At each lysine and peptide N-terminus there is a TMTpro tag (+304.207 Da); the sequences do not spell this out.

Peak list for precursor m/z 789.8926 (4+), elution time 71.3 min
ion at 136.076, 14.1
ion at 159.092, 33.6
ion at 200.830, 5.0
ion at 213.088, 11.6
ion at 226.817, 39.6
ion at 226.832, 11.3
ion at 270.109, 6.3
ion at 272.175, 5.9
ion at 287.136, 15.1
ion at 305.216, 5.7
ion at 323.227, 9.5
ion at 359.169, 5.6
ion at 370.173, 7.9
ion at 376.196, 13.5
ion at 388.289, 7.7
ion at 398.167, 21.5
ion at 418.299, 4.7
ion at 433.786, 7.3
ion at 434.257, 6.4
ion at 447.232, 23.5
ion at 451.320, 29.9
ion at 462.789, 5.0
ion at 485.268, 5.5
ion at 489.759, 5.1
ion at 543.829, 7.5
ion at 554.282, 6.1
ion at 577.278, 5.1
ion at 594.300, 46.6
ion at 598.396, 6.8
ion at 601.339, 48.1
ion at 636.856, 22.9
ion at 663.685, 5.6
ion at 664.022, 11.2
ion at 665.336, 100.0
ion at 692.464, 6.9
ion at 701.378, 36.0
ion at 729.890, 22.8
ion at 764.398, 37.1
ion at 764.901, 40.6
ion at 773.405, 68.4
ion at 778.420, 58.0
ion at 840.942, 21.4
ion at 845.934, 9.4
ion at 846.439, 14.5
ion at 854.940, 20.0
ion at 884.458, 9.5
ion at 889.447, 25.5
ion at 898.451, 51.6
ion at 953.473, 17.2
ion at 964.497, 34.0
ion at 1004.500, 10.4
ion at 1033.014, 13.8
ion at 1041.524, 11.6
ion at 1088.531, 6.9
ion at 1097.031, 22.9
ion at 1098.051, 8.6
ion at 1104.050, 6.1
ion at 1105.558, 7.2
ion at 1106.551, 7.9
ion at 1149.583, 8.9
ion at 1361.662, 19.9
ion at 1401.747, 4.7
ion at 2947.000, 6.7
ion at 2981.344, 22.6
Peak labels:
376.196 y3 +SNR
447.232 y4 +A
594.300 y5 +F
665.336 y6 +A
778.420 y7 +I
964.497 y8 +W
1149.583 y10 +GQ
1361.662 y12 +PD
434.257 b1 +E
433.786 b2 2+ +K
543.829 b4 2+ +GY
601.339 b5 2+ +D
636.856 b6 2+ +A
1401.747 b7 +E
701.378 b7 2+
729.890 b8 2+ +G
773.405 b9 2+ +S
854.940 b10 2+ +Y
898.451 b11 2+ +S
1004.500 b13 2+ +PD
1033.014 b14 2+ +G
1097.031 b15 2+ +Q
359.169 y3-NH3
577.278 y5-NH3
764.398 b9-H2O 2+
764.901 b9-NH3 2+
845.934 b10-H2O 2+
889.447 b11-H2O 2+
1088.531 b15-NH3 2+
213.088 int PD
270.109 int PDG
398.167 int PDGQ
136.076 immonium Y
159.092 immonium W
305.216 whole tag
846.439 b10-H2O 2+ iso1
What it could be: {"EKGYDAEGSYSPDGQWIAFASNR": "99%"}
Calculated mass: 3155.5445 Da | Precursor error: -1.0 ppm | Cleavages seen: 18 of 22 | From protein: Component of the Tol biopolymer transport system (Bd2053, Q6MLF8) | Position in protein: 179-201 | Taxon: Bdellovibrio bacteriovorus | Precursor neutral mass: 3155.541 Da

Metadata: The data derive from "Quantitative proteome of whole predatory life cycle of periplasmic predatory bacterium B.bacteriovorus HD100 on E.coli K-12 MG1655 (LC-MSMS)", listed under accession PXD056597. Material from Bdellovibrio bacteriovorus HD100 was analysed. Conditions of this sample: strain: HD100 and K-12 MG1655; material: cell pellet; genotype: wild type; medium: Ca/HEPES buffer. The enzyme used for digestion was trypsin. Analysis was carried out on Orbitrap Fusion Lumos.